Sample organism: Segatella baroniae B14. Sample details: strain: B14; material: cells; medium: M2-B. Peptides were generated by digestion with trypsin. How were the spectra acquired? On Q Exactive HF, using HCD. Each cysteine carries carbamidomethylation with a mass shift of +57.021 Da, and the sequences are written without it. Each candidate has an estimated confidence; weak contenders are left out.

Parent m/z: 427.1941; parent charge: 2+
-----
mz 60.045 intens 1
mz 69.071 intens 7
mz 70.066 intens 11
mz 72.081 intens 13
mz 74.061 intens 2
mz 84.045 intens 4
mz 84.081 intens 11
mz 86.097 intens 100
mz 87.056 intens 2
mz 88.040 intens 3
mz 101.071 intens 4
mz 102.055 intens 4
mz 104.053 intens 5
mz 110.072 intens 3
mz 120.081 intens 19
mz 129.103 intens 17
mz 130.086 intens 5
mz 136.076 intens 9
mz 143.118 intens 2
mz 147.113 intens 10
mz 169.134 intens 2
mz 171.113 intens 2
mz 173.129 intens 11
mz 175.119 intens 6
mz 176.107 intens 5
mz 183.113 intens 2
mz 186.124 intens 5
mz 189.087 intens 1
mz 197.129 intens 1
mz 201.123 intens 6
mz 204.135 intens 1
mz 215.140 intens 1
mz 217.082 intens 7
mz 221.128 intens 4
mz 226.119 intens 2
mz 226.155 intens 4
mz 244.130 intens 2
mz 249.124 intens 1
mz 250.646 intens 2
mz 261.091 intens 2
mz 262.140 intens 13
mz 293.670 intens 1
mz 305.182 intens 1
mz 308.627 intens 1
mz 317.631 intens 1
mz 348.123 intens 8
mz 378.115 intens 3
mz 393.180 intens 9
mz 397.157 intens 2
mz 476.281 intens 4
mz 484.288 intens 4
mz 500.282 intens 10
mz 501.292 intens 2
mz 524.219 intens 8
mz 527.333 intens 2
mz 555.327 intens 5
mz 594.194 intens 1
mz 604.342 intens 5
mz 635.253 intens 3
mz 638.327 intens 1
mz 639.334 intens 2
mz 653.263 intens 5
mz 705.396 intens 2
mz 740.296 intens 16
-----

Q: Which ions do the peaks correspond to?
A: 60.045 [immonium S] | 84.045 [immonium E-H2O] | 84.081 [immonium K-NH3] | 86.097 [immonium L/I] | 88.040 [immonium D] | 102.055 [immonium E] | 104.053 [immonium M] | 129.103 [y(1)-H2O] | 130.086 [y(1)-NH3] | 147.113 [y(1)] | 173.129 [a(2)] | 183.113 [b(2)-H2O] | 189.087 [int SE-CO] | 201.123 [b(2)] | 217.082 [int SE] | 244.130 [y(2)-H2O] | 261.091 [int EM] | 262.140 [y(2)] | 348.123 [int SEM] | 378.115 [int MMD] | 393.180 [y(3)] | 524.219 [y(4)] | 635.253 [y(5)-H2O] | 653.263 [y(5)] | 740.296 [y(6)]

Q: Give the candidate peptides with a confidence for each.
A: ISEMMDK
Confidence: 99%